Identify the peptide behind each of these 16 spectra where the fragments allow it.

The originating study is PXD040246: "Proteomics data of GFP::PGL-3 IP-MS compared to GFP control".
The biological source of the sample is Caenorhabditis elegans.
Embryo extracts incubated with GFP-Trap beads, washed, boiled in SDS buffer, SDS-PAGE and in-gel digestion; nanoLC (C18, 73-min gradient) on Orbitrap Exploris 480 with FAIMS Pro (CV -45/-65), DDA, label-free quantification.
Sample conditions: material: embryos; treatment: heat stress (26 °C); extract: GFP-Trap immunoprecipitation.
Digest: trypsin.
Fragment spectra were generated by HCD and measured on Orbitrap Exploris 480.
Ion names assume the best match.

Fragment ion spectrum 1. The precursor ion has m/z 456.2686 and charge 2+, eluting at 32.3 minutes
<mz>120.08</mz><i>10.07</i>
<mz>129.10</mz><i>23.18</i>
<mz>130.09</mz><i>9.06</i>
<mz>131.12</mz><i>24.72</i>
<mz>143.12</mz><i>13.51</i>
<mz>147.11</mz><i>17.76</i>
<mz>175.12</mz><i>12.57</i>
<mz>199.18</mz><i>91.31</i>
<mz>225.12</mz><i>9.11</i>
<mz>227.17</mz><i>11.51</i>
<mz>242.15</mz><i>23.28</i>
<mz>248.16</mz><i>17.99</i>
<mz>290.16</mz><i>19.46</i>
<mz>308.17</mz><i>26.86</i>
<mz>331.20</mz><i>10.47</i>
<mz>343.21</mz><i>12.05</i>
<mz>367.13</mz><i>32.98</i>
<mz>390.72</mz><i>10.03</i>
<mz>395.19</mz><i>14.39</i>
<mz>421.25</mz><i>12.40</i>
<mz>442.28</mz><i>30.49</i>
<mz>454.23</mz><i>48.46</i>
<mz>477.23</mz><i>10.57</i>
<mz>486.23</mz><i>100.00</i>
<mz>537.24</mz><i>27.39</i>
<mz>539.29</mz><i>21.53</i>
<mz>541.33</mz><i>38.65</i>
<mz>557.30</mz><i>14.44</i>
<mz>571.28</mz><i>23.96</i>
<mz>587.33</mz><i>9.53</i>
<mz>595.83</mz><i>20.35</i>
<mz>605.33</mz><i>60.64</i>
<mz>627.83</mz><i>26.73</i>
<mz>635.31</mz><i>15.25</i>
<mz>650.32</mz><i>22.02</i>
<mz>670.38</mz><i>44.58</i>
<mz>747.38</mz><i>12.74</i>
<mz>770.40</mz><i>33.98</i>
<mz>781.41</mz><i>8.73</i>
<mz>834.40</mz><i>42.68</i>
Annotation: {"175.12": "y1+ +R", "343.21": "y3+ +PA", "442.28": "y4+ +V", "557.30": "y5+ +D", "670.38": "y6+ +L", "242.15": "b2+ +LQ", "539.29": "y5-H2O+", "781.41": "y7-NH3+", "390.72": "y7-H2O++", "225.12": "b2-NH3+"}
Putative IDs:
  LQLDVPAR [high, 95%]

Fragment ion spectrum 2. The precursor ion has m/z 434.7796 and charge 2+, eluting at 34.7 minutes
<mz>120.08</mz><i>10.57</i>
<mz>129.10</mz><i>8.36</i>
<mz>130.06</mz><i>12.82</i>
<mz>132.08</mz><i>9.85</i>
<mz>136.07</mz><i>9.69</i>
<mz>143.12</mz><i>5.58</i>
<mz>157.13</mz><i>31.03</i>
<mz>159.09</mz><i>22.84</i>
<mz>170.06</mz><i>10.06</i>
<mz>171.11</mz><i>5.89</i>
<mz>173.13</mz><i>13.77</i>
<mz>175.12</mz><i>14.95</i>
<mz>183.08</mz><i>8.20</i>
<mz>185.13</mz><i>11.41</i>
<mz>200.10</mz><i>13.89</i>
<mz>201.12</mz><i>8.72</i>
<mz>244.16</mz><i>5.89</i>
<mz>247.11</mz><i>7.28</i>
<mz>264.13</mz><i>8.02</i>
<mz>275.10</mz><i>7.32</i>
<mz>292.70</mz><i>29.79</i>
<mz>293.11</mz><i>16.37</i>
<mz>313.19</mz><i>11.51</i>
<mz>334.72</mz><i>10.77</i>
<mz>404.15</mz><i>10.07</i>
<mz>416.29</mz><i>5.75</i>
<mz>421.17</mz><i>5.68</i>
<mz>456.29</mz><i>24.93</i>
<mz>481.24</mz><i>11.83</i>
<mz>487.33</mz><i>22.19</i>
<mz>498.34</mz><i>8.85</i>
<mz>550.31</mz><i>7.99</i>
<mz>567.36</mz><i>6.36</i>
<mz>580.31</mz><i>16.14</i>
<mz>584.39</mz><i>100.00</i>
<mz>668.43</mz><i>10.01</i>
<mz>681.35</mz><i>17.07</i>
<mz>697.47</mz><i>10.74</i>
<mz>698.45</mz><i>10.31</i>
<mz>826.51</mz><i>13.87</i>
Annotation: no ion series assigned
Putative IDs: unknown

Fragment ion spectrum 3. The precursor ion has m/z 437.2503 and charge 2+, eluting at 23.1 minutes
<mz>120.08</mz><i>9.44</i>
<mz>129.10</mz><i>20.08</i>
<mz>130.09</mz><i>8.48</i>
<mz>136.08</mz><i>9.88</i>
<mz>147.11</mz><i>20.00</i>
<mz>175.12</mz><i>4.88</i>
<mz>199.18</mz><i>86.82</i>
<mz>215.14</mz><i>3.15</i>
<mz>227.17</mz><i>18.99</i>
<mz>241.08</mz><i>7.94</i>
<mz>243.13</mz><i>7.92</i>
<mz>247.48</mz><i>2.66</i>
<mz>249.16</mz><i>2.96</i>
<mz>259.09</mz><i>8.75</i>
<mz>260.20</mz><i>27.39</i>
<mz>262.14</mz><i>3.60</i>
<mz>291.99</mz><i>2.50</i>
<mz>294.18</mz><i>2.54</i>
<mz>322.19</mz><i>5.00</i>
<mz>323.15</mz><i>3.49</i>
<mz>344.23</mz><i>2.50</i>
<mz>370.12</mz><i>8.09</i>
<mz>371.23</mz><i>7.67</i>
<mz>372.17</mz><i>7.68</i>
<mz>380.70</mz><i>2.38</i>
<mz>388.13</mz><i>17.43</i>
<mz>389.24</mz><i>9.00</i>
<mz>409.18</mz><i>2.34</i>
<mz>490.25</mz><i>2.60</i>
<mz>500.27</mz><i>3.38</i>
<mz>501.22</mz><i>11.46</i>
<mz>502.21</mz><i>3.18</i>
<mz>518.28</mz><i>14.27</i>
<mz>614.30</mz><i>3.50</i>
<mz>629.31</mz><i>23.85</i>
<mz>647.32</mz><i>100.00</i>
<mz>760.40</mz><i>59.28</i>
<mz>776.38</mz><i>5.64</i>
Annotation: {"147.11": "y1+ +K", "260.20": "y2+ +L", "389.24": "y3+ +E", "518.28": "y4+ +E", "647.32": "y5+ +E", "760.40": "y6+ +I", "227.17": "b2+ +II", "614.30": "b5+ +EEE", "129.10": "y1-H2O+", "130.09": "y1-NH3+", "371.23": "y3-H2O+", "500.27": "y4-H2O+", "629.31": "y5-H2O+", "199.18": "a2+", "215.14": "int. IE-CO", "241.08": "int. EE-H2O", "243.13": "int. IE", "259.09": "int. EE", "370.12": "int. EEE-H2O", "372.17": "int. IEE", "388.13": "int. EEE", "501.22": "int. IEEE"}
Putative IDs:
  IIEEELK [very high, 99%]

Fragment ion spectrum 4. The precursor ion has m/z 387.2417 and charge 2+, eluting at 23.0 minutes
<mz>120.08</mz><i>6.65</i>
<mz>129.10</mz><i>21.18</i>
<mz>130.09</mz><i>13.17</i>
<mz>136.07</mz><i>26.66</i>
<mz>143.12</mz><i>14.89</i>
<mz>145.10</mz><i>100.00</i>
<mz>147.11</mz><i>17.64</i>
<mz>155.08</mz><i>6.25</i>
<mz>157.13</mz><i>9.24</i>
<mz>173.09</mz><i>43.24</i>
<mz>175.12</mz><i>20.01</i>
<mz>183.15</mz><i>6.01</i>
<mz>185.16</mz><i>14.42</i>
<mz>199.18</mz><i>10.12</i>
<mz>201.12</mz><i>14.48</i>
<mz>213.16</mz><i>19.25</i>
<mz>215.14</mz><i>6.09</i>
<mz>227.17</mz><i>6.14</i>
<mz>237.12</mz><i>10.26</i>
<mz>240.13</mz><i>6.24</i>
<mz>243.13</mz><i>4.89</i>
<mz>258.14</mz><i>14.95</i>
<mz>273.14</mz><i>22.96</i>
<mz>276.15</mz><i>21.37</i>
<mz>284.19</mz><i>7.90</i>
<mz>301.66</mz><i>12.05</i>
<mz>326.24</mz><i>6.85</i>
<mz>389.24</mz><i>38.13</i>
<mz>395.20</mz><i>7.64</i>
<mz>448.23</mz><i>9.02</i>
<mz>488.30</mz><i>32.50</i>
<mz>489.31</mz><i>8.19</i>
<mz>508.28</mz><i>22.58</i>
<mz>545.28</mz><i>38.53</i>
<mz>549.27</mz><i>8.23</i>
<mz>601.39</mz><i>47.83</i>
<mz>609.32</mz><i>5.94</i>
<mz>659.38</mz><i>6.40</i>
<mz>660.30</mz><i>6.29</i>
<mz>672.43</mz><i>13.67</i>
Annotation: {"147.11": "y1+ +K", "276.15": "y2+ +E", "389.24": "y3+ +L", "488.30": "y4+ +V", "601.39": "y5+ +I", "672.43": "y6+ +A", "173.09": "b2+ +TA", "129.10": "y1-H2O+", "130.09": "y1-NH3+", "258.14": "y2-H2O+", "155.08": "b2-H2O+", "145.10": "a2+", "185.16": "int. IV-CO", "213.16": "int. IV", "215.14": "int. LE-CO", "243.13": "int. LE", "284.19": "int. AIV", "326.24": "int. IVL"}
Putative IDs:
  TAIVLEK [very high, 98%]

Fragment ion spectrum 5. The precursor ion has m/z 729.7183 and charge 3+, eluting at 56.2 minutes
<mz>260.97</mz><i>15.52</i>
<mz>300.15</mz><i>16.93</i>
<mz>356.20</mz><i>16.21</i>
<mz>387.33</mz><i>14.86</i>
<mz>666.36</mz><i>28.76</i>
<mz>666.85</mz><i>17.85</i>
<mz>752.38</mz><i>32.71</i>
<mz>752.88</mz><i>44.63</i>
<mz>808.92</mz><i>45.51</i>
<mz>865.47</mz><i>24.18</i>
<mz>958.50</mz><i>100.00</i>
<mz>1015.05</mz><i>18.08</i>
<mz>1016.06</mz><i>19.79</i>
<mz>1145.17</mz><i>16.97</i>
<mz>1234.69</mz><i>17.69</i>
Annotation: {"666.36": "y11++", "752.38": "y13++ +GD", "808.92": "y14++ +L", "865.47": "y15++ +I", "958.50": "y17++ +GE", "300.15": "int. IGE", "752.88": "y13++ M+1"}
Putative IDs:
  SAIGEILGDNRPFALETLDR [high, 90%]

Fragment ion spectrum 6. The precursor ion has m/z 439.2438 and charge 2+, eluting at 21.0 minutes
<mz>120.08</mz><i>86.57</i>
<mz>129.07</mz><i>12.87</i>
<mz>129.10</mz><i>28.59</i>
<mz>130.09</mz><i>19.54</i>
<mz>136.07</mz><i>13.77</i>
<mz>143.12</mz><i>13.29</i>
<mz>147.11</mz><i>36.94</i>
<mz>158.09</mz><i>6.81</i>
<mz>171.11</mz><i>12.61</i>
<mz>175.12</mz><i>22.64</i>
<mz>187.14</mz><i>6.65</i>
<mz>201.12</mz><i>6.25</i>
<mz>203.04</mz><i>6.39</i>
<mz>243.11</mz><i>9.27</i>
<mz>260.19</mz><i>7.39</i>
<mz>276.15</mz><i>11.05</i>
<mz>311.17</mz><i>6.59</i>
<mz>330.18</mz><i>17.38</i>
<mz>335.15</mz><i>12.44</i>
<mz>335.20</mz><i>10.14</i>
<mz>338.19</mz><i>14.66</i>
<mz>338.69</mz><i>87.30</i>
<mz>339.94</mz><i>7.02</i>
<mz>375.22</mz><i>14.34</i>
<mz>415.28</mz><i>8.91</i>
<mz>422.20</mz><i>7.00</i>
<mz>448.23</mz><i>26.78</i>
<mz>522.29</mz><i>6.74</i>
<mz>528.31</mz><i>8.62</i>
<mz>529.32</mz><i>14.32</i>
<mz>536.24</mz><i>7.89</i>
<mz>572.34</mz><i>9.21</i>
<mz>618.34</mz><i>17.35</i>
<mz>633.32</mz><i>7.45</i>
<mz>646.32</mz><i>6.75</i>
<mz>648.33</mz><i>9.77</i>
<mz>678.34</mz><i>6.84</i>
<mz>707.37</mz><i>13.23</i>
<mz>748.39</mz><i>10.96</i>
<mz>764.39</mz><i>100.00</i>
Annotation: {"147.11": "y1+ +K", "276.15": "y2+ +E", "375.22": "y3+ +V", "522.29": "y4+ +F", "707.37": "y6+ +GQ", "764.39": "y7+ +G", "171.11": "b2+ +IG", "129.10": "y1-H2O+", "130.09": "y1-NH3+", "633.32": "y5-NH3+", "143.12": "a2+", "243.11": "int. GGQ", "120.08": "immonium F"}
Putative IDs:
  IGGQFVEK [high, 95%]

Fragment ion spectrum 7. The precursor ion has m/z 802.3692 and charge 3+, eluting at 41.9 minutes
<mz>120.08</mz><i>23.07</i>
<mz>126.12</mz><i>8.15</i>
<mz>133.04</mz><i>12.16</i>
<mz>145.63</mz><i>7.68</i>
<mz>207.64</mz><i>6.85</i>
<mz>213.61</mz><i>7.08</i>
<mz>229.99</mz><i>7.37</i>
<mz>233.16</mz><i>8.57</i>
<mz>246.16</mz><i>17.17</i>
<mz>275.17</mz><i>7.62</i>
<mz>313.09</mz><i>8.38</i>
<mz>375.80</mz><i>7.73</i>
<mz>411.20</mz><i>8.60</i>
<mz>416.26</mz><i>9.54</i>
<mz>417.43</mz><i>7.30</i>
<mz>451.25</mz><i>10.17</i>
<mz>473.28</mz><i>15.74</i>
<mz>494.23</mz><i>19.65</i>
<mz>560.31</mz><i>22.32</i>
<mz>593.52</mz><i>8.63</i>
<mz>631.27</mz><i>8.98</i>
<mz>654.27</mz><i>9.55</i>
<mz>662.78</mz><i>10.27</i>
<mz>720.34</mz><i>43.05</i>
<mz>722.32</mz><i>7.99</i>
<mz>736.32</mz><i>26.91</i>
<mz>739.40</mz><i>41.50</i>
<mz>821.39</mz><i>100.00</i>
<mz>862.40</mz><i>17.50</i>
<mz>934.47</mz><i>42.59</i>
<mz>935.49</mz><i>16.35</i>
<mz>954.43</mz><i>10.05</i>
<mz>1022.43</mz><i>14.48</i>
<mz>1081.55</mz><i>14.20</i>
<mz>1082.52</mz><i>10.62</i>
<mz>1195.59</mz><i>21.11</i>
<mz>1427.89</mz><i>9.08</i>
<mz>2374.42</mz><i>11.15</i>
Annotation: no ion series assigned
Putative IDs: unidentified

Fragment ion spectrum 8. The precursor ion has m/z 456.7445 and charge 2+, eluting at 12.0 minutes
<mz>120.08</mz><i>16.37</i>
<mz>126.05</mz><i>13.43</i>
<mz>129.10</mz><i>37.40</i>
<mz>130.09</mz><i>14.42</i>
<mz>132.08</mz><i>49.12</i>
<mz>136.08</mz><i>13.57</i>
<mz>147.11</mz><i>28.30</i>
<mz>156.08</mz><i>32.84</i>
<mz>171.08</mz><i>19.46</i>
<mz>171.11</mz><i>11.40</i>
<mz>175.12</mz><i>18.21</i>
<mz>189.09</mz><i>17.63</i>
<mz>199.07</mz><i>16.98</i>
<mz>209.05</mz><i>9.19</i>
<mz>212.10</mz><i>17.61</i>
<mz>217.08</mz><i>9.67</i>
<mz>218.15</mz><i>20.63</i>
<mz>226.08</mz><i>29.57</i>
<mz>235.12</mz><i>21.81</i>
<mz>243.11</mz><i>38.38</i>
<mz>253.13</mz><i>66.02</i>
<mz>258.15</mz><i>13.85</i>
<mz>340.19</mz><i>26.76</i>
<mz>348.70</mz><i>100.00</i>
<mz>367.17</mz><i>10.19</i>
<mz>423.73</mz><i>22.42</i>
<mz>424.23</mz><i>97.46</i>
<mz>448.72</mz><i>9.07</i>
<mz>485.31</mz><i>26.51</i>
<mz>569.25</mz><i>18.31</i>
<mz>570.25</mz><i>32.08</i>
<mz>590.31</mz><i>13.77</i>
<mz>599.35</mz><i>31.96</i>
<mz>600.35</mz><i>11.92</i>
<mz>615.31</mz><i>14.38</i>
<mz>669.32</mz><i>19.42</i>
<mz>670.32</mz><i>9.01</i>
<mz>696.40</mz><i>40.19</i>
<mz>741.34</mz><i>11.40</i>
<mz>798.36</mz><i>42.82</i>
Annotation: {"147.11": "y1+ +K", "218.15": "y2+ +A", "485.31": "y5+ +GPI", "599.35": "y6+ +N", "696.40": "y7+ +P", "348.70": "y7++", "217.08": "b2+ +ES", "129.10": "y1-H2O+", "130.09": "y1-NH3+", "340.19": "y7-NH3++", "199.07": "b2-H2O+", "189.09": "a2+"}
Putative IDs:
  ESPNGPIAK [high, 85%]

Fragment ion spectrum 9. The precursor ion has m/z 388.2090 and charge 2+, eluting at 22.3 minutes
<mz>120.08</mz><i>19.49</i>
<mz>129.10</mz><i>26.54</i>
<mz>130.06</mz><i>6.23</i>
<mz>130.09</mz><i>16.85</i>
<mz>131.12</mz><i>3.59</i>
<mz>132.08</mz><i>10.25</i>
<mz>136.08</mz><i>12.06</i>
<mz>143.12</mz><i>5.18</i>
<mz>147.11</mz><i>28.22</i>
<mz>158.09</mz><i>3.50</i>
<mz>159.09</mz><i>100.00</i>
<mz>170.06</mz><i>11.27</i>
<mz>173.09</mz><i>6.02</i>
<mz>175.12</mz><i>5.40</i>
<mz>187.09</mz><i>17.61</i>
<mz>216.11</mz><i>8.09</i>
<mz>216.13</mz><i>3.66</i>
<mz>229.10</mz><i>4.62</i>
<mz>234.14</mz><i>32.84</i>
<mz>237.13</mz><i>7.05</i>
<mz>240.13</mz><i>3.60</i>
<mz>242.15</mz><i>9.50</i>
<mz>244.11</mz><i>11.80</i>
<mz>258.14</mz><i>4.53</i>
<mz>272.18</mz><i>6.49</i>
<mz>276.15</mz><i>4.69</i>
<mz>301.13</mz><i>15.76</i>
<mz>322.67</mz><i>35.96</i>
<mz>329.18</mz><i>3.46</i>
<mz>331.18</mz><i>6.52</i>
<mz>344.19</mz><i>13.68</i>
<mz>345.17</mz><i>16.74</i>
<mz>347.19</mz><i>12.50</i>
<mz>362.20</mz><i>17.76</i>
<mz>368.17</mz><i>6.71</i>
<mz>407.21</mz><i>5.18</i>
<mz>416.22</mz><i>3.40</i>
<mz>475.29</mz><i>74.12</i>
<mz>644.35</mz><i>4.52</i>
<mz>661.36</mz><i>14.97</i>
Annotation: {"147.11": "y1+ +K", "234.14": "y2+ +S", "362.20": "y3+ +Q", "475.29": "y4+ +L", "661.36": "y5+ +W", "331.18": "y5++", "301.13": "b3+ +GGW", "129.10": "y1-H2O+", "130.09": "y1-NH3+", "216.13": "y2-H2O+", "344.19": "y3-H2O+", "345.17": "y3-NH3+", "322.67": "y5-NH3++", "216.11": "int. GW-CO", "242.15": "int. LQ", "244.11": "int. GW", "329.18": "int. LQS", "159.09": "immonium W"}
Putative IDs:
  GGWLQSK [high, 90%]

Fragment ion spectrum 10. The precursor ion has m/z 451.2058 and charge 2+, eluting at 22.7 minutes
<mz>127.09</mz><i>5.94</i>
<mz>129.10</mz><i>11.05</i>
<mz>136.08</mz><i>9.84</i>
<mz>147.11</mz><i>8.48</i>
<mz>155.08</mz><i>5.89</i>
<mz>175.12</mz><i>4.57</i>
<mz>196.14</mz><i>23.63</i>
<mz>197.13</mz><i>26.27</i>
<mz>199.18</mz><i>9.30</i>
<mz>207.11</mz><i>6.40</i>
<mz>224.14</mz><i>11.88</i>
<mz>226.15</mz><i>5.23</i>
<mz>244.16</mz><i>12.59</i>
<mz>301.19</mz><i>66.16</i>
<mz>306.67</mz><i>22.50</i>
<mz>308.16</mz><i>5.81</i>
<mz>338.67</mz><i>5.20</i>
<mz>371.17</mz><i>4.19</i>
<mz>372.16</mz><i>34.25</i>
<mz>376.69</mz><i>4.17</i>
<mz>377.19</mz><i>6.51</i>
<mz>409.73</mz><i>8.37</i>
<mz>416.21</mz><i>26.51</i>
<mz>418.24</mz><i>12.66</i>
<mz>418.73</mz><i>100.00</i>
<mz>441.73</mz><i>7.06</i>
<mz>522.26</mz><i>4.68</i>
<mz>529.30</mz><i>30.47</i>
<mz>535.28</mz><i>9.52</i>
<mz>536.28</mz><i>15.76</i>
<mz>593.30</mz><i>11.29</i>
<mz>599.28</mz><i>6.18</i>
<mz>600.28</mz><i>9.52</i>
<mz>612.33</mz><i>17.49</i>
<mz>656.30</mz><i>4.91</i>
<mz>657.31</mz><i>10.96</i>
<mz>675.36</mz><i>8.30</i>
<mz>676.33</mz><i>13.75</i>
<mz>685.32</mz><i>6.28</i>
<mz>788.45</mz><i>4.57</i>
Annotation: {"175.12": "y1+ +R", "522.26": "y4+ +FAE", "685.32": "y5+ +Y", "136.08": "immonium Y"}
Putative IDs:
  TDYFAER [moderate, 70%]

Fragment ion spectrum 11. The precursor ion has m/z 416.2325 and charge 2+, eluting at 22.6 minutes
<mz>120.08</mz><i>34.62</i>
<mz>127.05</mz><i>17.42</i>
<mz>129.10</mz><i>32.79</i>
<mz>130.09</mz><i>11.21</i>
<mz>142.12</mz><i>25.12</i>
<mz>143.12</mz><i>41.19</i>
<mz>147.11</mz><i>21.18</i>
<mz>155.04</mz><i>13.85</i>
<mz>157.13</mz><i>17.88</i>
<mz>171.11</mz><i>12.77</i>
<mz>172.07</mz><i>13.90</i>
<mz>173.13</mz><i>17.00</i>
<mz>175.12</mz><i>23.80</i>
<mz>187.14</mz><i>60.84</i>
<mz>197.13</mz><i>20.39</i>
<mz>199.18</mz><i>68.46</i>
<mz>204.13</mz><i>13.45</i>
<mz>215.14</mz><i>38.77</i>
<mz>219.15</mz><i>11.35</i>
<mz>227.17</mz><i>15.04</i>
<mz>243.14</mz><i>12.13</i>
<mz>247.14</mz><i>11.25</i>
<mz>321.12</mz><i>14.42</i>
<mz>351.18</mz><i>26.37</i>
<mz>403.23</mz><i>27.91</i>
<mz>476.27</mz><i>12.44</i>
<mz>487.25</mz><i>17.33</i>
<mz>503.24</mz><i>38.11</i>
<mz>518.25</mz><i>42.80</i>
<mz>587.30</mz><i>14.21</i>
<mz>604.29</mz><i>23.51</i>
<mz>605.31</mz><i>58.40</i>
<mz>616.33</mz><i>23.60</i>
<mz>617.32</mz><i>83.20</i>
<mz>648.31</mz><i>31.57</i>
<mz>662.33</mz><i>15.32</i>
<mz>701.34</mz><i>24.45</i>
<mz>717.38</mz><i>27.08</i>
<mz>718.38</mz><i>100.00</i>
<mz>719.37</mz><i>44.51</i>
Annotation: {"175.12": "y1+ +R", "403.23": "y3+ +VE", "518.25": "y4+ +D", "617.32": "y5+ +V", "718.38": "y6+ +T", "215.14": "b2+ +LT", "701.34": "y6-NH3+", "351.18": "y6-NH3++", "197.13": "b2-H2O+", "187.14": "a2+"}
Putative IDs:
  LTVDVER [high, 90%]

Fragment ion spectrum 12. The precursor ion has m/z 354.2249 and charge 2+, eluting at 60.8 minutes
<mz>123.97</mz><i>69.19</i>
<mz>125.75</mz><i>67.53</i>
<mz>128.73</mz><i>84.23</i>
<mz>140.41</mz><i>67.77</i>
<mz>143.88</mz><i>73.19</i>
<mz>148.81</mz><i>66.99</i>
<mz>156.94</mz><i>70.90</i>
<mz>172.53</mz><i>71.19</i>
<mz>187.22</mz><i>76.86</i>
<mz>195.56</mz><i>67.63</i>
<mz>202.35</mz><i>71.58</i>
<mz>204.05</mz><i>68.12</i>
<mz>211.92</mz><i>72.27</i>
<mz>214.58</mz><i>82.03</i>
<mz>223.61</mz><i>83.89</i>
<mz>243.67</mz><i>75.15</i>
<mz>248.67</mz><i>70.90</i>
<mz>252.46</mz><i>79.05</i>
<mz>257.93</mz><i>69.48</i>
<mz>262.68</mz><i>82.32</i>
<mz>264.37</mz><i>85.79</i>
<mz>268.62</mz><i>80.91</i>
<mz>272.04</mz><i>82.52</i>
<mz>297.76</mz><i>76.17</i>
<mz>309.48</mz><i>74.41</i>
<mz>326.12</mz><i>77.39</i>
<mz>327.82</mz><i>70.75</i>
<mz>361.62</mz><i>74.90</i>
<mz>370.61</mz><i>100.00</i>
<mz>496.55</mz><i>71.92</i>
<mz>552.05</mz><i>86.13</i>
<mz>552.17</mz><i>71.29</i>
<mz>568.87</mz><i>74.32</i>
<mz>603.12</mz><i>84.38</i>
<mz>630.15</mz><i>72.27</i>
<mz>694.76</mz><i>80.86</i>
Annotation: no ion series assigned
Putative IDs: not identified

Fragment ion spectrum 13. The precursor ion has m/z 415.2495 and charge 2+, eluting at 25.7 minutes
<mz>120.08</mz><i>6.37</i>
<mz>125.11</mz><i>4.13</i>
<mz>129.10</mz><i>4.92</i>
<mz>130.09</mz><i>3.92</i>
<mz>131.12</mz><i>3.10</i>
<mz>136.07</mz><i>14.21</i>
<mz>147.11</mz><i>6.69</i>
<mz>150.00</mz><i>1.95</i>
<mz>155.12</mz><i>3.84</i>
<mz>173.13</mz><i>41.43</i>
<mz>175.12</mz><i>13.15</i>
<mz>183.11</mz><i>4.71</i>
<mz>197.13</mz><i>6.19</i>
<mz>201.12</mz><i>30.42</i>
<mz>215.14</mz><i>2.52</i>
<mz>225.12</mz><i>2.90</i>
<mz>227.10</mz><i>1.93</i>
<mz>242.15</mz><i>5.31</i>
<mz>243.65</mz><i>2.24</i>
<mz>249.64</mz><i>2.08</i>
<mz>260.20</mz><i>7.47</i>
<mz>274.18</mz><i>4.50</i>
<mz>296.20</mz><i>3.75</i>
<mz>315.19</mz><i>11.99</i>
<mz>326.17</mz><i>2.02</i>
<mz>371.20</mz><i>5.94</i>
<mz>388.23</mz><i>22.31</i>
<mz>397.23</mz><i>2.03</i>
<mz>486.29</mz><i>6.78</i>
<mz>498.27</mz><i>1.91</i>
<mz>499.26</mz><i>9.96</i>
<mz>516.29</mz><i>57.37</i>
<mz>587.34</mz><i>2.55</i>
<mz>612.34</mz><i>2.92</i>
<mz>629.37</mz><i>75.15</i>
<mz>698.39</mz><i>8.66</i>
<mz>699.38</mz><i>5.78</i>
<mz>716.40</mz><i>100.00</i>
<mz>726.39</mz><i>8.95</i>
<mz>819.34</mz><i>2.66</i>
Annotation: {"175.12": "y1+ +R", "274.18": "y2+ +V", "388.23": "y3+ +N", "516.29": "y4+ +Q", "629.37": "y5+ +L", "315.19": "y5++", "716.40": "y6+ +S", "201.12": "b2+ +LS", "371.20": "y3-NH3+", "498.27": "y4-H2O+", "499.26": "y4-NH3+", "612.34": "y5-NH3+", "698.39": "y6-H2O+", "699.38": "y6-NH3+", "183.11": "b2-H2O+", "296.20": "b3-H2O+", "173.13": "a2+", "242.15": "int. LQ"}
Putative IDs:
  LSLQNVR [very high, 98%]

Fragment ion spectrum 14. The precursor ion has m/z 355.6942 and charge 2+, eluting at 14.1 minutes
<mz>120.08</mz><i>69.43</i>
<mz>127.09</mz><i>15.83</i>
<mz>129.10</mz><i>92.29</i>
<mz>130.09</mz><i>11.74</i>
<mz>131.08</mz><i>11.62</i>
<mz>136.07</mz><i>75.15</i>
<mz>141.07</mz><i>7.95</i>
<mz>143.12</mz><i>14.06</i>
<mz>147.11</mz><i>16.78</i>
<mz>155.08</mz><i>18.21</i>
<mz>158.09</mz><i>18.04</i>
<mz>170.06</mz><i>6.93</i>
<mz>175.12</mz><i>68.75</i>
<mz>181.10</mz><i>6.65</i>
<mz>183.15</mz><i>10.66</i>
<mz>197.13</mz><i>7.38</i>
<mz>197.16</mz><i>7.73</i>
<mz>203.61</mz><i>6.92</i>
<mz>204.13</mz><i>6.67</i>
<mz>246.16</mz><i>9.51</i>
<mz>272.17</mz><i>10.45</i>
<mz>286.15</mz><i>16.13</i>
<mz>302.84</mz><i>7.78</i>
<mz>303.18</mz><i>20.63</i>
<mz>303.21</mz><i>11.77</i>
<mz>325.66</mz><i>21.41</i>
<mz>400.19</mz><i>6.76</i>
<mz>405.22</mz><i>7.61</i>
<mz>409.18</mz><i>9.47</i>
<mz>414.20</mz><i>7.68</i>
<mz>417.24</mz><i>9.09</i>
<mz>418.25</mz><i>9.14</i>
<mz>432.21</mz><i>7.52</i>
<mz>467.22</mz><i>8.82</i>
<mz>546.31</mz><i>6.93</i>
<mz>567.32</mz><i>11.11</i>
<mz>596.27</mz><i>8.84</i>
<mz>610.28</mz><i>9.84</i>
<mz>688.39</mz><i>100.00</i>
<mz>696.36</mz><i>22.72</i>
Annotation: no ion series assigned
Putative IDs: no peptide assigned

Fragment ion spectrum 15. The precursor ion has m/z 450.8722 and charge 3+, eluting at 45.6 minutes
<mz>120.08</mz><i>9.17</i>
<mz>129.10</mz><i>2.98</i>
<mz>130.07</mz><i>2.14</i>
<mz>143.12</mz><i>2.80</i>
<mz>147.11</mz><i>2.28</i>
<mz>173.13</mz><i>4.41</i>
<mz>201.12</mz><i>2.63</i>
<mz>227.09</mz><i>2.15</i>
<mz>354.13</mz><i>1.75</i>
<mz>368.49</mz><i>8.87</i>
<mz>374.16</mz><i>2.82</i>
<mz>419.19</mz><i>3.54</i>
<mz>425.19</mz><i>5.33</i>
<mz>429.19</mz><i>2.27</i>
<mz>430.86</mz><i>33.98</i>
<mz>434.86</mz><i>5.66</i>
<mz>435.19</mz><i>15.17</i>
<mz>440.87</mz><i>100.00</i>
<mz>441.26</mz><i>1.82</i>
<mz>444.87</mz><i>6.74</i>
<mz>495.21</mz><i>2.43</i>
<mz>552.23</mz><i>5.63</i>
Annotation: no ion series assigned
Putative IDs: unidentified

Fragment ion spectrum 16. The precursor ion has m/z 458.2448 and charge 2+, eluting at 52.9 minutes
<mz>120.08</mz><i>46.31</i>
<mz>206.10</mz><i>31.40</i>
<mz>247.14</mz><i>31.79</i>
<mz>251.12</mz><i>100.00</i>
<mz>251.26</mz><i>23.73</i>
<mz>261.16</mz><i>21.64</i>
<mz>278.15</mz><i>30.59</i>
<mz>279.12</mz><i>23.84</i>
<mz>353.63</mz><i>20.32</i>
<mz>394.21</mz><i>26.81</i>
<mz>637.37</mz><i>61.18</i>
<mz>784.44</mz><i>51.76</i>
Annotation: {"278.15": "y2+ +MK", "637.37": "y5+ +VFI", "784.44": "y6+ +F", "279.12": "b2+ +MF", "251.12": "a2+", "247.14": "int. FV", "394.21": "int. FVF", "120.08": "immonium F"}
Putative IDs:
  MFVFIMK [moderate, 65%]